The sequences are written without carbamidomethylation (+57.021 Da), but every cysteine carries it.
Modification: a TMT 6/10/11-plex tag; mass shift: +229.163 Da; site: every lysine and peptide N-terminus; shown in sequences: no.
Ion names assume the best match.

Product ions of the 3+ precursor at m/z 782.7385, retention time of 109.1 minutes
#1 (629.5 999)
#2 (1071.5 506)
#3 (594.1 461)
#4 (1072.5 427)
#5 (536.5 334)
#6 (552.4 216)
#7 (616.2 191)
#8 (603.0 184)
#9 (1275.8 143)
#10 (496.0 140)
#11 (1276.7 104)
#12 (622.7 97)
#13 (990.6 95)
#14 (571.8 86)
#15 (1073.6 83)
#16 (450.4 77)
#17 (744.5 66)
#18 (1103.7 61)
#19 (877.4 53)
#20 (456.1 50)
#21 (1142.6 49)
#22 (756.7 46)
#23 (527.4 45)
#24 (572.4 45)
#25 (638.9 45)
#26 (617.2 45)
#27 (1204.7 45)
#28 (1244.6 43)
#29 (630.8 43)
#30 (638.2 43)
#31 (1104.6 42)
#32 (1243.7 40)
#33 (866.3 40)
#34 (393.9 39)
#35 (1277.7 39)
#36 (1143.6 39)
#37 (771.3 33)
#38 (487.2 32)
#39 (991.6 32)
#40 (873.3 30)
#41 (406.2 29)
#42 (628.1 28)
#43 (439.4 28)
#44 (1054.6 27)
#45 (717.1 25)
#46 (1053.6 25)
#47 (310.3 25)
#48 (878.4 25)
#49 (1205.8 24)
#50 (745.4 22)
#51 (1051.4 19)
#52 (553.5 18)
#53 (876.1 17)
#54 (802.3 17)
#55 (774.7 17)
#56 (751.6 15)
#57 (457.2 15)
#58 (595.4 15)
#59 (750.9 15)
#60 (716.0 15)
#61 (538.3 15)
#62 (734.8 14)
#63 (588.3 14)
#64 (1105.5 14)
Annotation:
y3 +CAR 406.2
y5 +PL 616.2
y6 +Q 744.5
y9 +PTE 1071.5
y9++ 536.5
y10 +A 1142.6
y10++ 571.8
y11 +T 1243.7
y11++ 622.7
b6 877.4
b7 +L 990.6
b7++ 496.0
b8 +I 1103.7
b8++ 552.4
b9 +T 1204.7
b9++ 603.0
b10 +A 1275.8
y9-H2O++ 527.4
b9-H2O++ 594.1
b10-H2O++ 629.5
y5 isotope 617.2
y6 isotope 745.4
b6 isotope 878.4
b7 isotope 991.6
y9 isotope 1072.5
b8 isotope 1104.6
y10 isotope 1143.6
b9 isotope 1205.8
b10 isotope 1276.7
Interpretation: GTVTECLITAPTEQPLCAR
How sure: 99%
Modified residues: only the fixed ones | Monoisotopic mass: 2345.1922 Da | Mass error: +0.6 ppm | Intensity explained: 81% | Backbone bonds with an ion: 8 of 18 | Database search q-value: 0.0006 | Protein match: Uncharacterized protein (PAPYR_7904, A0ABQ8UBX3)

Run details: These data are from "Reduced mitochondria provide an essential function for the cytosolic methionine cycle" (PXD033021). The biological source of the sample is Paratrimastix pyriformis. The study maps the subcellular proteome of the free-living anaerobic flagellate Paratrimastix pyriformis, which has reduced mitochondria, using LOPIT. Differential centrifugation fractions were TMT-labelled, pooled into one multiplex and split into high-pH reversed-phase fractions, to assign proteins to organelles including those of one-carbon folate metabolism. Sample details: material: cells; tmt channels: differential centrifugation subcellular fractions (LOPIT). Cleaved with trypsin. Setup: Orbitrap Fusion, CID. Expect fragment mass errors of up to 0.5 m/z.